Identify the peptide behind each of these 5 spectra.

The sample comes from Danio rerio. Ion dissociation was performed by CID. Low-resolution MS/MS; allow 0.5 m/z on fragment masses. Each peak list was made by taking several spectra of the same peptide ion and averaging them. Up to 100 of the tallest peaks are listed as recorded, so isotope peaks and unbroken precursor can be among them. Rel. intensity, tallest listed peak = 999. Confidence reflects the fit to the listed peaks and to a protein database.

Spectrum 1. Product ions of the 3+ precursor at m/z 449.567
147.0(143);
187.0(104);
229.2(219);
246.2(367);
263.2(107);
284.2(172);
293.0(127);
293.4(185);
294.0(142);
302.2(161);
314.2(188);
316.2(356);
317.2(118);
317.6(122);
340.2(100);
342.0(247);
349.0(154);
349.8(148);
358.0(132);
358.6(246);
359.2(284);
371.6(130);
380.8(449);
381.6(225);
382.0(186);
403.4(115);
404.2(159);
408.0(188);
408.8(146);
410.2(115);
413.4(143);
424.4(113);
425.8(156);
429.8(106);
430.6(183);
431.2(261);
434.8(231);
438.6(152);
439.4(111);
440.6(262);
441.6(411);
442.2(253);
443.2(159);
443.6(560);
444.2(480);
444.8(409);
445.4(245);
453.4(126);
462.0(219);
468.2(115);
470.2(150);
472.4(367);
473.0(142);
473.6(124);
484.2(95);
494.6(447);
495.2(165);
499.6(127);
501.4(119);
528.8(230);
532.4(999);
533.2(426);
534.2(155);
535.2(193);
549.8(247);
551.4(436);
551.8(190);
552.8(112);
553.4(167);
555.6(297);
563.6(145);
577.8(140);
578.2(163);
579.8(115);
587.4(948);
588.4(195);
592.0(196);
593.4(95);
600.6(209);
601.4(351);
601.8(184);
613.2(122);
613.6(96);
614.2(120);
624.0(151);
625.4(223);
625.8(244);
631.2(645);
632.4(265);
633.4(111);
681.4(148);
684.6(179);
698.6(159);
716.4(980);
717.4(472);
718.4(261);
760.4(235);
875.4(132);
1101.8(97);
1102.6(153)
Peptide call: C[Carbamidomethyl]LEEVEDLIVK
Reliability: confident, 99%
PTMs: carbamidomethylation on C1
Intensity explained: 32%
Residues the ladder does not order: C1-E3, E4-V5, V10-K11
Fragment ions: [(229.2, "y2-17"), (246.2, "y2"), (316.2, "b5^2+"), (359.2, "y3 or y6^2+"), (380.8, "b6^2+"), (443.6, "precursor-18^3+"), (472.4, "y4"), (473.0, "y8^2+"), (494.6, "b8^2+"), (551.4, "b9^2+"), (587.4, "y5"), (588.4, "y5 isotope"), (631.2, "b5"), (716.4, "y6"), (717.4, "y6 isotope"), (760.4, "b6"), (875.4, "b7")]

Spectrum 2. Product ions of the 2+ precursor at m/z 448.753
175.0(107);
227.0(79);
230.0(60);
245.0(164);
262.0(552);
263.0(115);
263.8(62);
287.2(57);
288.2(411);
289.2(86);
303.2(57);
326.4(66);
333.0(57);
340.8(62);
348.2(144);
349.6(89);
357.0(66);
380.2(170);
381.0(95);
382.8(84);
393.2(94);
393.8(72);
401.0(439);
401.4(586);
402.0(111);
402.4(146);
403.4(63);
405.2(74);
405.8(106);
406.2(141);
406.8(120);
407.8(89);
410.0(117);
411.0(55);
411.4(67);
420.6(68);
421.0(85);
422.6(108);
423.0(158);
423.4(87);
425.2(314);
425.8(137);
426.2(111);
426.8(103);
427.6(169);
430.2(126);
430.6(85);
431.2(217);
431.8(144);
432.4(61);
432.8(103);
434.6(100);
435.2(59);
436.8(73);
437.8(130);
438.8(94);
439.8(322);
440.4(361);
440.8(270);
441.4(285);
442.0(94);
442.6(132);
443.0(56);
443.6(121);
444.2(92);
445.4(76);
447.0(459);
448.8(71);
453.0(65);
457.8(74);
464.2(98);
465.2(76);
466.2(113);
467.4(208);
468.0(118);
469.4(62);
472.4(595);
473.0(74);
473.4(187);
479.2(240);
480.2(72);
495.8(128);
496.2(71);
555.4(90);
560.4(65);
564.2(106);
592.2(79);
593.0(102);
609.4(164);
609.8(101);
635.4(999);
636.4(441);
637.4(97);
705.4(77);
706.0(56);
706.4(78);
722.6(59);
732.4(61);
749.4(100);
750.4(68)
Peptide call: FNYAIIR
Reliability: confident, 99%
PTMs: none
Intensity explained: 37%
Residues the ladder does not order: none
Fragment ions: [(175.0, "y1"), (245.0, "b2-17"), (262.0, "b2"), (288.2, "y2"), (401.4, "y3"), (425.2, "b3"), (439.8, "precursor-18^2+"), (472.4, "y4"), (479.2, "b4-17"), (480.2, "b4-17 isotope"), (496.2, "b4"), (592.2, "b5-17"), (609.4, "b5"), (635.4, "y5"), (636.4, "y5 isotope"), (705.4, "b6-17"), (722.6, "b6"), (732.4, "y6-17"), (749.4, "y6")]

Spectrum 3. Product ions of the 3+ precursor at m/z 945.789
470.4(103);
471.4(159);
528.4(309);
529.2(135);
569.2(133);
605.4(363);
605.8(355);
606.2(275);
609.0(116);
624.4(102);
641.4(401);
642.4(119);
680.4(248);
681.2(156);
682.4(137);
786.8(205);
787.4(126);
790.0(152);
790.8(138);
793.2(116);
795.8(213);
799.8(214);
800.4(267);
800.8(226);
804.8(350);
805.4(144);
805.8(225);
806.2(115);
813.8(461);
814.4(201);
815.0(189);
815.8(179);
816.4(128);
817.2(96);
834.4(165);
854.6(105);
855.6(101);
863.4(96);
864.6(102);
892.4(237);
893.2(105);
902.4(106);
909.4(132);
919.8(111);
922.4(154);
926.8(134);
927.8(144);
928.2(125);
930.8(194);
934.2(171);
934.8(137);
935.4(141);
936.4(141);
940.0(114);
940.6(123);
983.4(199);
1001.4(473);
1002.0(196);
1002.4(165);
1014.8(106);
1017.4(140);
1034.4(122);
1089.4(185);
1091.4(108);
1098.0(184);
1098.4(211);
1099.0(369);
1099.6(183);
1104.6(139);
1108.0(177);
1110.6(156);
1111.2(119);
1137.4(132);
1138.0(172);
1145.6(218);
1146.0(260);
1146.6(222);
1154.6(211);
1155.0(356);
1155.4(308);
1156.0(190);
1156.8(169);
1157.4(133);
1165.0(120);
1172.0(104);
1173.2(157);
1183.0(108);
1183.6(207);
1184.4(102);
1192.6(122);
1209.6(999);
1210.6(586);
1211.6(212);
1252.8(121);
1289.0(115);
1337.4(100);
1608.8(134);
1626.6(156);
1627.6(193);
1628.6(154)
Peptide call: GSSTC[Carbamidomethyl]ELVFEDC[Carbamidomethyl]KIPEENVLGPLNK
Reliability: confident, 99%
PTMs: carbamidomethylation on C5 and carbamidomethylation on C12
Intensity explained: 33%
Residues the ladder does not order: G1-V8, D11-I14, P15-E17, N18-V19, P22-K25
Fragment ions: [(471.4, "y4"), (528.4, "y5"), (605.4, "y11^2+"), (624.4, "y6-17"), (641.4, "y6"), (642.4, "y6 isotope"), (804.8, "b14-18^2+"), (813.8, "b14^2+"), (816.4, "b8-18"), (834.4, "b8"), (854.6, "y8"), (863.4, "y15^2+"), (928.2, "y16^2+"), (940.0, "precursor-18^3+"), (1001.4, "y17^2+"), (1098.0, "b19^2+"), (1110.6, "b10"), (1155.0, "b20^2+"), (1183.0, "b21^2+"), (1209.6, "y11"), (1210.6, "y11 isotope"), (1626.6, "b14"), (1627.6, "b14 isotope")]

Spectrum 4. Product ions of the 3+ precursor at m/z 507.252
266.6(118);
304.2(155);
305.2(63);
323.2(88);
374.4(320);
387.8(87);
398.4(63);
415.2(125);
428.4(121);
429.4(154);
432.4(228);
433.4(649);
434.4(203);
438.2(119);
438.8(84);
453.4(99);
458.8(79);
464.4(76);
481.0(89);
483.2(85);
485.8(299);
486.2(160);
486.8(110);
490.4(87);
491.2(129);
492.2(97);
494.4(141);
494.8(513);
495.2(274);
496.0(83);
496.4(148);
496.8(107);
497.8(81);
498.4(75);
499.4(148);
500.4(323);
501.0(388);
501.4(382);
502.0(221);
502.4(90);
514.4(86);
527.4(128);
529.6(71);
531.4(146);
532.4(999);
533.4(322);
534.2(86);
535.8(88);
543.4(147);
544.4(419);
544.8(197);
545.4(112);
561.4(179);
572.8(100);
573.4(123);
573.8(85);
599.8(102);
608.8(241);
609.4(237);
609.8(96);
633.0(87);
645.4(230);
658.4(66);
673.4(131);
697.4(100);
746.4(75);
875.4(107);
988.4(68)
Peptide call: GKMDATAAELVEER
Reliability: confident, 99%
PTMs: none
Intensity explained: 40%
Residues the ladder does not order: G1-D4, A5-T6
Fragment ions: [(304.2, "y2"), (432.4, "b4"), (433.4, "y3"), (434.4, "y3 isotope"), (458.8, "y8^2+"), (494.8, "b10^2+"), (501.4, "precursor-18^3+"), (514.4, "y4-18"), (532.4, "y4"), (533.4, "y4 isotope"), (544.4, "b11^2+"), (645.4, "y5"), (658.4, "b7-17"), (673.4, "b13^2+"), (746.4, "b8"), (875.4, "b9"), (988.4, "b10")]

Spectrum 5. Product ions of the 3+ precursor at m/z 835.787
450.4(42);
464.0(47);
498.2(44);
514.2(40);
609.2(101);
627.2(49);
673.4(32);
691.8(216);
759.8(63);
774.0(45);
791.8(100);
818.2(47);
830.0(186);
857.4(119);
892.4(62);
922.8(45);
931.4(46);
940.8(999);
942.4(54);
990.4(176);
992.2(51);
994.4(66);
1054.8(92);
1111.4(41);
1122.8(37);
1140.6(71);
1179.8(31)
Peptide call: INGLEVPISSLPYQHPSGSIQIR
Reliability: confident, 99%
PTMs: none
Intensity explained: 73%
Residues the ladder does not order: I1-L4, P7-S9, S10-L11, P12-Q14, P16-S17, G18-R23
Fragment ions: [(609.2, "b6-17"), (673.4, "y6"), (691.8, "y12^2+"), (791.8, "y14^2+"), (830.0, "precursor-18^3+"), (857.4, "y8"), (931.4, "y17-18^2+"), (940.8, "y17^2+"), (990.4, "y18^2+"), (994.4, "y9"), (1054.8, "y19^2+")]